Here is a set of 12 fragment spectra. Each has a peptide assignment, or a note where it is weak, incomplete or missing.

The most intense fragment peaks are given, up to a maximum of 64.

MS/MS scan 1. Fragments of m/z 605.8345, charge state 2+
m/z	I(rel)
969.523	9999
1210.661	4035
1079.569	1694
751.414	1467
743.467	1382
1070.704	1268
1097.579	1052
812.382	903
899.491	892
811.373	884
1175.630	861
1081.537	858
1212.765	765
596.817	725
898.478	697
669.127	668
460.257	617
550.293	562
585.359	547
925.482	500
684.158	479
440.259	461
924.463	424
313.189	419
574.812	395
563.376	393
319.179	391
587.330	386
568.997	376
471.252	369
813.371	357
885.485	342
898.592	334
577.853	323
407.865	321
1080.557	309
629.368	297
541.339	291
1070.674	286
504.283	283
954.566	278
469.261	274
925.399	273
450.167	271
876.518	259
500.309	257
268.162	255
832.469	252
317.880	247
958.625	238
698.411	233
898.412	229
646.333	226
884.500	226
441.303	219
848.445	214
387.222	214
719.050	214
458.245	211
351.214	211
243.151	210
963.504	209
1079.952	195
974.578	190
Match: IQAFWK(hib)GFK [45%]; IQAFWKGFK(hib) [40%]
These differ only in where the modification sits.
Species: Mus musculus; Precursor neutral mass: 1209.654 Da
Fragment matches (first sequence): b3 = 313.189 | b4 = 460.257 | b5 = 646.333 | y5 = 751.414 | y6 = 898.478 | b7-H2O = 899.491 | y7 = 969.523 | y8-NH3 = 1080.557 | y8 = 1097.579 | p = 1210.661

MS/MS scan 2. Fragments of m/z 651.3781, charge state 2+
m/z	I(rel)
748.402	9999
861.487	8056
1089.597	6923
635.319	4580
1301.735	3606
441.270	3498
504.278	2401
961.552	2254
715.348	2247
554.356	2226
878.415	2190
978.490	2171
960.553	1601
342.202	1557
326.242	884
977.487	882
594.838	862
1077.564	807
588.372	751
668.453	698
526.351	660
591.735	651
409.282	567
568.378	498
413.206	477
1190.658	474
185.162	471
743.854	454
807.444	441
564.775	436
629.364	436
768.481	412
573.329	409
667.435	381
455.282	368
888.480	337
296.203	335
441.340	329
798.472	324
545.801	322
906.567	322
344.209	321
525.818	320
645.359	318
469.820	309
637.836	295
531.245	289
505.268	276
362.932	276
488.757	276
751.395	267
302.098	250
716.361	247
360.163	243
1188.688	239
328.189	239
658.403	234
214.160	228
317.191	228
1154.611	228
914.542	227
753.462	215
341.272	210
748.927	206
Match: IVEVLLMK(hib)DR [90%]
Cleavages seen: 7 of 9; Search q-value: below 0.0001; Species: Mus musculus; Precursor neutral mass: 1300.742 Da
Fragment matches: a2 = 185.162 | VLL internal = 326.242 | VEV internal = 328.189 | b3 = 342.202 | b4 = 441.270 | y3 = 504.278 | b5 = 554.356 | y9++ = 594.838 | y4 = 635.319 | b6 = 667.435 | y5 = 748.402 | b7 = 798.472 | y6 = 861.487 | y7 = 960.553 | y8 = 1089.597

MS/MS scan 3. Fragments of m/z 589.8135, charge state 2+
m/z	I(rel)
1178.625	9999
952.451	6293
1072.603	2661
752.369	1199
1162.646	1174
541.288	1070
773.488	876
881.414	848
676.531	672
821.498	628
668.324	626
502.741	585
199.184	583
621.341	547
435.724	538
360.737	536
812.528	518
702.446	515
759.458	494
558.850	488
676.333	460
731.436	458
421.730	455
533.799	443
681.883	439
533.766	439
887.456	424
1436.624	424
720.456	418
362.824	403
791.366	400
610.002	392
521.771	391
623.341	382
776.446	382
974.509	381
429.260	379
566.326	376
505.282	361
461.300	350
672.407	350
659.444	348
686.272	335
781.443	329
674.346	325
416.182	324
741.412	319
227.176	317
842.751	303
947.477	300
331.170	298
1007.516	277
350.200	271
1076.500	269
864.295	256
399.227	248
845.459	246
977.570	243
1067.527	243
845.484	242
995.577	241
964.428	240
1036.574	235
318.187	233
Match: LLAEMKMEK(hib) [15%]; LLAEMK(hib)MEK [10%]
These differ only in where the modification sits.
Precursor neutral mass: 1177.612 Da
Fragment matches (first sequence): a2 = 199.184 | b2 = 227.176 | y5 = 752.369 | y6 = 881.414 | y7 = 952.451

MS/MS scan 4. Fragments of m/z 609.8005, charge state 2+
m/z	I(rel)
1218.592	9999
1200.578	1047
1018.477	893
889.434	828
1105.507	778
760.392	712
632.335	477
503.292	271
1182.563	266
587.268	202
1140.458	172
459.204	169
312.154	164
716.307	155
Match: VTEEGAELSQR [50%]; LSEEQENK(hib)R [35%]
Another sequence also explains some of the peaks.
Precursor neutral mass: 1217.586 Da
Fragment matches (first sequence): b3-H2O = 312.154 | b4 = 459.204 | y4 = 503.292 | b6 = 587.268 | y5 = 632.335 | b7 = 716.307 | y7 = 760.392 | y8 = 889.434 | y9 = 1018.477 | p = 1218.592

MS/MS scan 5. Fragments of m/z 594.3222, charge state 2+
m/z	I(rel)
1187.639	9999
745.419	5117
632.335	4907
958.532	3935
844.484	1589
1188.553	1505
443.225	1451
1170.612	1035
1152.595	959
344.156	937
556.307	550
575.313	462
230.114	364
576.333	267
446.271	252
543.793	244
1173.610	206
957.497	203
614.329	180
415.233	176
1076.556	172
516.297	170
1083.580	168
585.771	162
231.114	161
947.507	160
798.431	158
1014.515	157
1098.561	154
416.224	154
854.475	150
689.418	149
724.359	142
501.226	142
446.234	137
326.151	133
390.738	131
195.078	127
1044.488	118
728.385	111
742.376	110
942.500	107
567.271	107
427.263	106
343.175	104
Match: TQNVLGEK(hib)GR [90%]
Cleavages seen: 7 of 9; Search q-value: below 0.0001; Species: Mus musculus; Precursor neutral mass: 1186.630 Da
Fragment matches: b2 = 230.114 | b3 = 344.156 | b4 = 443.225 | y3 = 446.271 | y9++ = 543.793 | b5 = 556.307 | y4 = 575.313 | y5-H2O = 614.329 | y5 = 632.335 | b7-H2O = 724.359 | y6-NH3 = 728.385 | b7 = 742.376 | y6 = 745.419 | y7 = 844.484 | y8 = 958.532 | p = 1187.639

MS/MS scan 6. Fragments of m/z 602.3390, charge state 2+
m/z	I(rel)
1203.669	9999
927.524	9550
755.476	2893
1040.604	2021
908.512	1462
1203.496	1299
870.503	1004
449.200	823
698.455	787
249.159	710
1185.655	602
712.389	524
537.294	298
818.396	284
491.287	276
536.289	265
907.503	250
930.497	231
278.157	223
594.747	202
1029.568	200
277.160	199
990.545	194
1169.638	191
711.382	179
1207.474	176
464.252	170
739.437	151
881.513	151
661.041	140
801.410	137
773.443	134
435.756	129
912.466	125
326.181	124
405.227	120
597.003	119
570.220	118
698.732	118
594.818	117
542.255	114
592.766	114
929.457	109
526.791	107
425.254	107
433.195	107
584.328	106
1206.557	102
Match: YLGDGPK(hib)LVR [85%]
Cleavages seen: 7 of 9; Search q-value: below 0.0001; Species: Mus musculus; Precursor neutral mass: 1202.663 Da
Fragment matches: a2 = 249.159 | b2 = 277.160 | y7++ = 435.756 | b4 = 449.200 | y5 = 698.455 | y6 = 755.476 | y7 = 870.503 | b8-H2O = 912.466 | y8 = 927.524 | b8 = 930.497 | b9 = 1029.568 | y9 = 1040.604 | p = 1203.669

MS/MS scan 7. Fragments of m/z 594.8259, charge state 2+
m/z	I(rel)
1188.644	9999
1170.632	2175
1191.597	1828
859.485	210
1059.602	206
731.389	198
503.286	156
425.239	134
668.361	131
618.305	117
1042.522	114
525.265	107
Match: EK(lac)KLDQVEK [40%]
Precursor neutral mass: 1187.637 Da
Fragment matches: y4 = 503.286 | y5 = 618.305 | b5-H2O = 668.361 | y6 = 731.389 | y7 = 859.485 | b8 = 1042.522 | y8 = 1059.602 | p = 1188.644

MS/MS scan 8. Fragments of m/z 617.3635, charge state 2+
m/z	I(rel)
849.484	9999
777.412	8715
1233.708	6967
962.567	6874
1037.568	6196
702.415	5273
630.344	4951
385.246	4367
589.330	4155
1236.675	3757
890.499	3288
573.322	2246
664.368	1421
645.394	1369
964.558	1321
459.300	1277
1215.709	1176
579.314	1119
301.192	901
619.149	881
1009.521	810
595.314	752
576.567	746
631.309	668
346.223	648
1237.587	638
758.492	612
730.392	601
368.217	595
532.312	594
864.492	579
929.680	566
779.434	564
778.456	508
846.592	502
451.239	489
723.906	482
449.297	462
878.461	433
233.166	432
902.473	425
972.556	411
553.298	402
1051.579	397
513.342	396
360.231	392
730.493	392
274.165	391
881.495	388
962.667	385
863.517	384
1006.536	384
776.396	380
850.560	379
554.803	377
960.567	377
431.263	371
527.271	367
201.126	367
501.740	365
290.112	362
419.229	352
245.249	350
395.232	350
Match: GK(hib)LFILTEAR [90%]
Cleavages seen: 4 of 9; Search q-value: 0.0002; Species: Mus musculus; Precursor neutral mass: 1232.712 Da
Fragment matches: b3-NH3 = 368.217 | b3 = 385.246 | b4 = 532.312 | y5 = 589.330 | b5 = 645.394 | y6 = 702.415 | y7 = 849.484 | y8 = 962.567

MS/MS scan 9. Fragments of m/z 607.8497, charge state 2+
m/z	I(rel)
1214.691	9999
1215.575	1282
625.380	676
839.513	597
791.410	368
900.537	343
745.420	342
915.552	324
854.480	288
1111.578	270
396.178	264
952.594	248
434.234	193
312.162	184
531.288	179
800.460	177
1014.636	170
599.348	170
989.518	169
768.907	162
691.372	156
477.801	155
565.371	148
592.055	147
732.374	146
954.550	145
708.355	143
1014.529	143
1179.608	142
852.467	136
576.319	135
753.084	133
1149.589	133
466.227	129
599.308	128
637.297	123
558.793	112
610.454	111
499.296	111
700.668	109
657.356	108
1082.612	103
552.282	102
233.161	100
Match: DFLK(hib)TVLHR [40%]
Precursor neutral mass: 1213.685 Da
Fragment matches: y5 = 625.380 | b5 = 691.372 | y6 = 839.513 | y7 = 952.594 | p = 1214.691

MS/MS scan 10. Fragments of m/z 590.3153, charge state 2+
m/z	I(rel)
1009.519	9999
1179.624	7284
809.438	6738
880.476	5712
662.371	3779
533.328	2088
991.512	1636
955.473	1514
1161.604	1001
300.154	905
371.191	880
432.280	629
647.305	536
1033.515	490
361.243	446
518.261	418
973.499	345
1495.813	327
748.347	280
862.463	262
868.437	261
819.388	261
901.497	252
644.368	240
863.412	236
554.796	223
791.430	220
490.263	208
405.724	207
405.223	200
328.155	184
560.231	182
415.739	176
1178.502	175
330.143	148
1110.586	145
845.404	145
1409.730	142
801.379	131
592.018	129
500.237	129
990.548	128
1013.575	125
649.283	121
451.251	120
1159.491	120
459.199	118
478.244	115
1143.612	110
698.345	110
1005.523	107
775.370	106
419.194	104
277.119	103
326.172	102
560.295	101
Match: AVEAFETAK(hib)K [90%]
Cleavages seen: 9 of 9; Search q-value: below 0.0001; Species: Mus musculus; Precursor neutral mass: 1178.616 Da
Fragment matches: FE internal = 277.119 | b3 = 300.154 | y2 = 361.243 | b4 = 371.191 | y6++ = 405.223 | y6++ isotope = 405.724 | y3 = 432.280 | a5 = 490.263 | b5 = 518.261 | y4 = 533.328 | y9++ = 554.796 | b6 = 647.305 | y5 = 662.371 | b7 = 748.347 | y6-H2O = 791.430 | b8-H2O = 801.379 | y6 = 809.438 | b8 = 819.388 | y7-H2O = 862.463 | y7 = 880.476 | y8-H2O = 991.512 | a9 = 1005.523 | y8 = 1009.519 | b9 = 1033.515 | p = 1179.624

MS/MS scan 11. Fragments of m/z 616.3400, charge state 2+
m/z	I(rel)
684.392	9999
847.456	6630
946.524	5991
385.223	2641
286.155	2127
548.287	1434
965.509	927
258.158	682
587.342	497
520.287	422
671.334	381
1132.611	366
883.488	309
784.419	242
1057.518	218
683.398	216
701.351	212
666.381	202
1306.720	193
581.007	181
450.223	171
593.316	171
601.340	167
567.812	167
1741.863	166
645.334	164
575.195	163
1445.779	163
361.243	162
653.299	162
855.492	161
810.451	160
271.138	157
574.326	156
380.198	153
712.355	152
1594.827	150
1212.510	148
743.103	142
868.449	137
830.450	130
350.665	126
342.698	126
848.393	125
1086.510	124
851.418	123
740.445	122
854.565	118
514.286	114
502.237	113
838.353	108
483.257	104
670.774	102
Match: VWVYPPEK(hib)K [85%]
Cleavages seen: 6 of 8; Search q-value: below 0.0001; Precursor neutral mass: 1230.665 Da
Fragment matches: a2 = 258.158 | b2 = 286.155 | y5++ = 342.698 | y2 = 361.243 | b3 = 385.223 | b4 = 548.287 | y4 = 587.342 | b5 = 645.334 | y5-H2O = 666.381 | y5 = 684.392 | y6 = 847.456 | y7 = 946.524 | y8 = 1132.611

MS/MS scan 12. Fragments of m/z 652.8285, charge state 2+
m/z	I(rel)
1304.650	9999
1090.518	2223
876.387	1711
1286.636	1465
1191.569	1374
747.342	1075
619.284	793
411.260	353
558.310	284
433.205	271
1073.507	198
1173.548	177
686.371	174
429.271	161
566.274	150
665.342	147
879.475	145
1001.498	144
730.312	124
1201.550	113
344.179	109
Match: LTK(hib)EQWEER [90%]
Cleavages seen: 7 of 8; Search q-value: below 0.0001; Species: Mus musculus; Precursor neutral mass: 1303.642 Da
Fragment matches: K(hib)E internal = 344.179 | b3-H2O = 411.260 | b3 = 429.271 | y3 = 433.205 | b4 = 558.310 | y4 = 619.284 | b5 = 686.371 | y5-NH3 = 730.312 | y5 = 747.342 | y6 = 876.387 | b7 = 1001.498 | y7 = 1090.518 | y8-H2O = 1173.548 | y8 = 1191.569 | p = 1304.650

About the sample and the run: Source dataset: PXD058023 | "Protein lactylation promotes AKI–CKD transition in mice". The sample was sourced from Mus musculus. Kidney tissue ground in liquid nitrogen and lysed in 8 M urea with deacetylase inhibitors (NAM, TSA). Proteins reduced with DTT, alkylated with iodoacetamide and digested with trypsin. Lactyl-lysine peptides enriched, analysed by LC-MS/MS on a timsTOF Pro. Digestion of the proteins employed trypsin. The measurements were made on timsTOF Pro. Fragment m/z values are singly charged equivalents where a charge could be assigned, and as recorded otherwise.